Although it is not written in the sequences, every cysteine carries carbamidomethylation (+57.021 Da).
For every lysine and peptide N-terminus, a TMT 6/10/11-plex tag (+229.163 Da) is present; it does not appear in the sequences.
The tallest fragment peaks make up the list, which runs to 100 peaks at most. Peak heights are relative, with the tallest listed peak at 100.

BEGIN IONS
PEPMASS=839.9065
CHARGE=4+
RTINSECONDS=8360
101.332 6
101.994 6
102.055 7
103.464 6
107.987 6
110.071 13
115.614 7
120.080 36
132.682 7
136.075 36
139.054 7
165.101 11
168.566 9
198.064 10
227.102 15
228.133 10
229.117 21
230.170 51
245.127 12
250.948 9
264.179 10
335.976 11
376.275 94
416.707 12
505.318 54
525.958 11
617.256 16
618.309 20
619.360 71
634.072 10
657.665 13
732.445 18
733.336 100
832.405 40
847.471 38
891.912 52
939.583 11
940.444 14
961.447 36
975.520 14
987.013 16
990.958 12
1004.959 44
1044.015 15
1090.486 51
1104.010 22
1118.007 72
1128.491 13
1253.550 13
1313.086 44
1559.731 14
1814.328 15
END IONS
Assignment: MAADDVEEYMIERPEPEFQDLNEK [confident]
Mods: only the fixed ones
Molecular formula: C140[13C]8H228N32[15N]2O50S2
Monoisotopic mass: 3355.5994 Da
Precursor mass error: -0.7 ppm
Matched intensity: 79%
Bond coverage: 17 of 23
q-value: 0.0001
From protein: Programmed cell death protein 10 dimerisation domain-containing protein (PDCD10, A0ABI7WU57)
Species: Felis catus
Order taken from the database: M1-D4, I11-R13, P16-E17
Assignments: [(102.055, "E immonium"), (120.080, "F immonium"), (136.075, "Y immonium"), (227.102, "PE internal"), (228.133, "LN internal"), (229.117, "VE internal"), (230.170, "cleaved tag"), (376.275, "y1"), (505.318, "y2"), (617.256, "PEFQD internal"), (618.309, "b4"), (619.360, "y3"), (732.445, "y4"), (733.336, "b5"), (832.405, "b6"), (847.471, "y5"), (891.912, "b13^2"), (940.444, "b14^2"), (961.447, "b7"), (975.520, "y6"), (987.013, "y14^2"), (1004.959, "b15^2"), (1044.015, "y15-17^2"), (1090.486, "b8"), (1118.007, "b17^2"), (1253.550, "b9"), (1313.086, "b20^2")]

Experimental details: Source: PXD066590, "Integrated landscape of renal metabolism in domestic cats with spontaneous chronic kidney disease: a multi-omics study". Sample: Felis catus. Conditions of this sample: material: kidney cortex. The sample was digested using trypsin. Run on Orbitrap Fusion Lumos.